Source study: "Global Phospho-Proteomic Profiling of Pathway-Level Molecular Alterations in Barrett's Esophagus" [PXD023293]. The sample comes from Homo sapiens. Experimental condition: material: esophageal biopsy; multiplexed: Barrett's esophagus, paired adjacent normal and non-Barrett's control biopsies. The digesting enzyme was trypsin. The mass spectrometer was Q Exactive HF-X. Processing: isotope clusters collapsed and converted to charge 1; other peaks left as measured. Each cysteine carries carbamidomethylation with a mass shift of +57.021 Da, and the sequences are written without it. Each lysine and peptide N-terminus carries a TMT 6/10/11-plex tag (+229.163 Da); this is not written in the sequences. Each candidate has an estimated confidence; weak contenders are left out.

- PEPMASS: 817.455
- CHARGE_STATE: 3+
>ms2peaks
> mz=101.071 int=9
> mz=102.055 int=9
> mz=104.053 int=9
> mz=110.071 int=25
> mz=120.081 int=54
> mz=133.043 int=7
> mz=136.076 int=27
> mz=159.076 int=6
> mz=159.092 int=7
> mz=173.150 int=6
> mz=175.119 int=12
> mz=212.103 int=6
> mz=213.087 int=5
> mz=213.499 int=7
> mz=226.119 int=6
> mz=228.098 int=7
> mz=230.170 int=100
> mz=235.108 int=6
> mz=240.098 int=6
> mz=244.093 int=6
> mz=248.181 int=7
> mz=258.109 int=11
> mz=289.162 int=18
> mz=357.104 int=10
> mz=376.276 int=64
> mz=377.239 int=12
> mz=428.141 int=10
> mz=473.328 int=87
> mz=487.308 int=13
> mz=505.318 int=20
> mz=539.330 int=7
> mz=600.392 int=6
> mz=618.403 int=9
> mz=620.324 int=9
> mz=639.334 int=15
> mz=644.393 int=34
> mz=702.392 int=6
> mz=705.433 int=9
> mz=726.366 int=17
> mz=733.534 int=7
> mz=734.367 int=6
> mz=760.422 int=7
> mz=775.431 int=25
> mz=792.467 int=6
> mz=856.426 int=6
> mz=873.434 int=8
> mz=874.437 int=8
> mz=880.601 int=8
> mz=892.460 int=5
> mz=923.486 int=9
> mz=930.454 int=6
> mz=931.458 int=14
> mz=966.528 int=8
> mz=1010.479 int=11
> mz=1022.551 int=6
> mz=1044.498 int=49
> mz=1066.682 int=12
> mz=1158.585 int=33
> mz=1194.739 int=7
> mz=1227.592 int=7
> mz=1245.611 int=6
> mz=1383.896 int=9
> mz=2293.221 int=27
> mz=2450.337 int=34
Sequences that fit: {"FQDNFEFVQWFKK": "almost certain"}
Formula: C111[13C]12H175N22[15N]3O27; Calculated monoisotopic mass: 2449.3403 Da; From protein: Microtubule-associated protein RP/EB family member 1 (MAPRE1, Q15691); Location: 101-113; Organism: Homo sapiens; Precursor neutral mass: 2449.343 Da
Fragment matches: 101.071: imm. Q, 102.055: imm. E, 120.081: imm. F, 159.092: imm. W, 230.170: intact tag, 376.276: y1, 377.239: b1, 620.324: b3, 733.534: y2, 734.367: b4, 880.601: y3, 1010.479: b6, 1066.682: y4, 1194.739: y5, 2450.337: precursor